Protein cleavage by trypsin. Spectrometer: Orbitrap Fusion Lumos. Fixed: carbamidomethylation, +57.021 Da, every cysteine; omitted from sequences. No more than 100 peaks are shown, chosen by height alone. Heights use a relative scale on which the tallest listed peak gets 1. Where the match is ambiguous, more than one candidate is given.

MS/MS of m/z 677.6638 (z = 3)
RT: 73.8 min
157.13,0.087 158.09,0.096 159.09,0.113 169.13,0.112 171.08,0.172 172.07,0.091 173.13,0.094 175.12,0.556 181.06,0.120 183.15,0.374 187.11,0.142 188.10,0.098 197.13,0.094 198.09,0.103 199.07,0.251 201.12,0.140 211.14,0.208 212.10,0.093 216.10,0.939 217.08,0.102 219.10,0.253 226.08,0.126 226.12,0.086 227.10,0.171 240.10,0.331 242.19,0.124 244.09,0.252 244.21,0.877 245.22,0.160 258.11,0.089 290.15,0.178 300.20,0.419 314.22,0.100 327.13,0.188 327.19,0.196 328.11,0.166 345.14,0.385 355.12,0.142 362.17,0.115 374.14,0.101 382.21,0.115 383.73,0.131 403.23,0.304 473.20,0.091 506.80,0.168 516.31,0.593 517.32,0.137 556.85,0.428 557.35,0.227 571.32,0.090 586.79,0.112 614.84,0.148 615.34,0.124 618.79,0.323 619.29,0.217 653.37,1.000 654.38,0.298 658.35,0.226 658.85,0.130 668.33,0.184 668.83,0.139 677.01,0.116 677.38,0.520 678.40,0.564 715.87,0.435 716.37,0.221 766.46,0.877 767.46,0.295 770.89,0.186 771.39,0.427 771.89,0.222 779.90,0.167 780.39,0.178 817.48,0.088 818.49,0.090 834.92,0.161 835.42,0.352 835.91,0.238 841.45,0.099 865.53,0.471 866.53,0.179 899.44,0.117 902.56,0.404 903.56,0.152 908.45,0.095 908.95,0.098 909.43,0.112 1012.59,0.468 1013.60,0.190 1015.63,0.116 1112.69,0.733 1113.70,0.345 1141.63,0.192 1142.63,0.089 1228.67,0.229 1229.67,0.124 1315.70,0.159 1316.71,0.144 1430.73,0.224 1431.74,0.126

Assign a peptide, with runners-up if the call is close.
TNEQQDSSEFVLHLIDR
Probability: 99%

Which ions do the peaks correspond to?
158.09 y1-NH3, 175.12 y1, 188.10 a2, 198.09 b2-H2O, 199.07 b2-NH3, 216.10 b2, 217.08 int SE, 226.08 int NE-H2O, 240.10 int EQ-H2O, 244.09 int NE, 258.11 int EQ, 290.15 y2, 327.13 b3-H2O, 327.19 y5^2, 328.11 b3-NH3, 345.14 b3, 383.73 y6^2, 403.23 y3, 473.20 b4, 506.80 y8^2, 516.31 y4, 517.32 y4 isotope, 571.32 y9^2, 614.84 y10^2, 615.34 y10^2 isotope, 653.37 y5, 654.38 y5 isotope, 658.35 y11^2, 658.85 y11^2 isotope, 715.87 y12^2, 716.37 y12^2 isotope, 766.46 y6, 767.46 y6 isotope, 770.89 y13-H2O^2, 771.39 y13-NH3^2, 771.89 y13-NH3^2 isotope, 779.90 y13^2, 780.39 y13^2 isotope, 834.92 y14-H2O^2, 835.42 y14-NH3^2, 835.91 y14-NH3^2 isotope, 865.53 y7, 866.53 y7 isotope, 899.44 y15-H2O^2, 908.45 y15^2, 908.95 y15^2 isotope, 1012.59 y8, 1013.60 y8 isotope, 1141.63 y9, 1142.63 y9 isotope, 1228.67 y10, 1229.67 y10 isotope, 1315.70 y11, 1316.71 y11 isotope, 1430.73 y12, 1431.74 y12 isotope

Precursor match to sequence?
That is an error of -0.5 ppm, since the calculated m/z is 677.6641.